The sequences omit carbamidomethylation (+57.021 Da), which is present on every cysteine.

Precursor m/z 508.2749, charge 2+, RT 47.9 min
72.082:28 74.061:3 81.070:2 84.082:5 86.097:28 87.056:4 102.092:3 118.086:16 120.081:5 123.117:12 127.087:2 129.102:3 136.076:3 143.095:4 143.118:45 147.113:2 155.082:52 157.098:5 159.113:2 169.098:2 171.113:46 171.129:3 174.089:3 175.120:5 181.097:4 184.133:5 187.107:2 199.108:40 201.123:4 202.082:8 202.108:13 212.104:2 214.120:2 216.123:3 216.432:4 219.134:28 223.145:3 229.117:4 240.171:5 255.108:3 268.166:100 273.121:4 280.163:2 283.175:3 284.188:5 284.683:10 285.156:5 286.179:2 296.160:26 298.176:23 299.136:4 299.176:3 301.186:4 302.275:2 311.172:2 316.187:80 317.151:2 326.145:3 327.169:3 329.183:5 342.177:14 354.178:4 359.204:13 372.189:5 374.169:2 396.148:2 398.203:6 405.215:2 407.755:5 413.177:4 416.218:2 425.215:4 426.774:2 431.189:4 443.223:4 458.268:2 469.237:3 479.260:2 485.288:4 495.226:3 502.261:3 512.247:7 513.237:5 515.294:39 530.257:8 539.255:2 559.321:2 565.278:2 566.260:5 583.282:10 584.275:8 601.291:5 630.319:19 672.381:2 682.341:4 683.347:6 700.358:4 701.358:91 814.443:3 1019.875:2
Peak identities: y1 +V 118.086 | y2 +T 219.134 | y3 +P 316.187 | b2 +AV 171.113 | b3 +N 285.156 | b4 +S 372.189 | b5 +A 443.223 | b7 +TG 601.291 | b8 +V 700.358 | y2-H2O 201.123 | y3-H2O 298.176 | b4-H2O 354.178 | b5-H2O 425.215 | b7-H2O 583.282 | a2 143.118 | int NSA-H2O 255.108 | int NSA 273.121 | int ATGV 329.183 | int NSAT 374.169 | immonium V 72.082 | immonium T 74.061 | immonium N 87.056
What it could be:
1. AVNSATGVPTV | 99%
Mods: none; Formula: C43H74N12O16; Precursor error: +0.7 ppm; Bonds covered: 8 of 10; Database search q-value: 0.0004; From protein: Polyadenylate-binding protein 1 (Pabpc1, P29341); Protein positions: 626-636; Species: Mus musculus; Measured neutral mass: 1014.535 Da; Order not shown by the fragments: A1-V2, T6-G7

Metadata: The biological source of the sample is Mus musculus. Proteolysis: trypsin. Recorded with HCD fragmentation (instrument: Q Exactive HF).